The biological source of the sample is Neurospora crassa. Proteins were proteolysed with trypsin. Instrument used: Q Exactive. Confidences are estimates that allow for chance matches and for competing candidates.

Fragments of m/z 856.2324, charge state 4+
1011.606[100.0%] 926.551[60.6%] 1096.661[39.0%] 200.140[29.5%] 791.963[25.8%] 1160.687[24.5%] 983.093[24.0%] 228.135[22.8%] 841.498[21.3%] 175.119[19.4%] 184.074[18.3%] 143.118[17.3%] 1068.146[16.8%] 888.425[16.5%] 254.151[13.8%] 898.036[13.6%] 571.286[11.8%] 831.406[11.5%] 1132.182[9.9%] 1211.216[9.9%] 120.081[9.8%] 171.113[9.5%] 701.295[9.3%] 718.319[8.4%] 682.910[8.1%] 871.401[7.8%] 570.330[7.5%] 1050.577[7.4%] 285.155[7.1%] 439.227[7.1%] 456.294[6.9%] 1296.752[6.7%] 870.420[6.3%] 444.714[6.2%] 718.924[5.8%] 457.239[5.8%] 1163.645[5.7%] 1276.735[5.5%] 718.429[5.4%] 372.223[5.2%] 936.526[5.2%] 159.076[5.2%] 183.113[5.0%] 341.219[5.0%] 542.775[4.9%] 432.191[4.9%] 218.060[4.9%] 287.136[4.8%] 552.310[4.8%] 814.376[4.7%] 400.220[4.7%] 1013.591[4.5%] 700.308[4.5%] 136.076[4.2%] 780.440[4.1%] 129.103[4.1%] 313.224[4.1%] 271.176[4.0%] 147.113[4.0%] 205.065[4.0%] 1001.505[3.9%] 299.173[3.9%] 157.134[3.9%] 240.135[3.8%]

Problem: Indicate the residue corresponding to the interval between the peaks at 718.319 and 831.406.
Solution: The interval measures 113.087 and matches leucine or isoleucine (L/I), residue mass 113.084.

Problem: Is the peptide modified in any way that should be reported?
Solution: Yes. Modification entry: oxidation on M4.

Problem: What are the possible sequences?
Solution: NLGM[Oxidation]GSAAIGLTGAGIGIGLVFAALLNGVARNPALR
Estimated probability: 99%

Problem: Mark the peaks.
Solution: 120.08: imm. F, 143.12: int(LG-CO), 159.08: int(SA), 171.11: int(LG), 175.12: y1+, 200.14: a2+, 205.07: int(GM[Oxidation]), 228.14: b2+, 271.18: y2-NH3+, 285.16: b3+, 287.14: int(GSAA), 299.17: int(GAGI), 341.22: int(LLN), 432.19: b4+, 456.29: y4+, 682.91: y13++, 700.31: b8-H2O+, 701.30: b8-NH3+, 718.32: b8+, 718.43: y14++, 718.92: y14++ isotope, 791.96: y15++, 814.38: b9-NH3+, 831.41: b9+, 841.50: y16++, 870.42: b10-H2O+, 871.40: b10-NH3+, 888.43: b10+, 898.04: y17++, 926.55: y18++, 983.09: y19++, 1001.51: b11+, 1011.61: y20++, 1050.58: y10-NH3+, 1068.15: y21++, 1096.66: y22++, 1132.18: y23++, 1160.69: y24++, 1211.22: y25++

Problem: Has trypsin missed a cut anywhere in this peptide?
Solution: Cleavage was missed after R31, for a total of 1.

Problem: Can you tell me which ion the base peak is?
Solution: That peak, m/z 1011.606, is y20++: the last 20 residues (GIGLVFAALLNGVARNPALR), charge 2+.